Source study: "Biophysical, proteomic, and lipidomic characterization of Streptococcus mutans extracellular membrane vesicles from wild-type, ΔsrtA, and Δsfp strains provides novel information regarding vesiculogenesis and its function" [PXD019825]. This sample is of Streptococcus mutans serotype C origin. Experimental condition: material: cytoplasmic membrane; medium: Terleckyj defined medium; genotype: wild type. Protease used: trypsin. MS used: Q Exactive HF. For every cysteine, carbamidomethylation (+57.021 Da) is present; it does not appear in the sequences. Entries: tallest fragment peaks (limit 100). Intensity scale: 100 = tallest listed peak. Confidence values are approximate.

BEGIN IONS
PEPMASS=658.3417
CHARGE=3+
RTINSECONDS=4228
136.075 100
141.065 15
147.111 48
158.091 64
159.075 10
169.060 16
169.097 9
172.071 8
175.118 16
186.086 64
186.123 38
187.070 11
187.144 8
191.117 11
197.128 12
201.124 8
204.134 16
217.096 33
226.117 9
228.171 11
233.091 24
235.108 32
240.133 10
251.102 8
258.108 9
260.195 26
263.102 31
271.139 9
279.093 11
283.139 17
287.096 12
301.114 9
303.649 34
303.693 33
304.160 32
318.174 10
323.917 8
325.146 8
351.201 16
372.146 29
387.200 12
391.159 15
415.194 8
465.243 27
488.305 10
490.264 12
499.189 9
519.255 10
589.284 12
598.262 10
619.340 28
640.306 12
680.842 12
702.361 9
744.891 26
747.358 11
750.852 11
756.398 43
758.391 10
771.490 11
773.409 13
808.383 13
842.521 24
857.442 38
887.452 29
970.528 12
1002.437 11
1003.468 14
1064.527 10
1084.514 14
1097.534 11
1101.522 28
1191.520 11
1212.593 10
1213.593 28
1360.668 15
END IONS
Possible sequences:
1. NADAIKFNELTHMEVLK [near certain]
Mods: none; Precursor error: -2.8 ppm; Matched intensity: 35%; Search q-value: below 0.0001; Protein's organism: Streptococcus mutans; Measured neutral mass: 1972.003 Da
Assigned peaks:
147.111  y1
158.091  a2
169.060  b2-NH3
186.086  b2
258.108  ADA internal
260.195  y2
301.114  b3
372.146  b4
391.159  FNE internal
488.305  y4
499.189  THME internal
619.340  y5
680.842  y11(2+)
744.891  y12(2+)
756.398  y6
857.442  y7
970.528  y8
1003.468  b9
1213.593  y10
1360.668  y11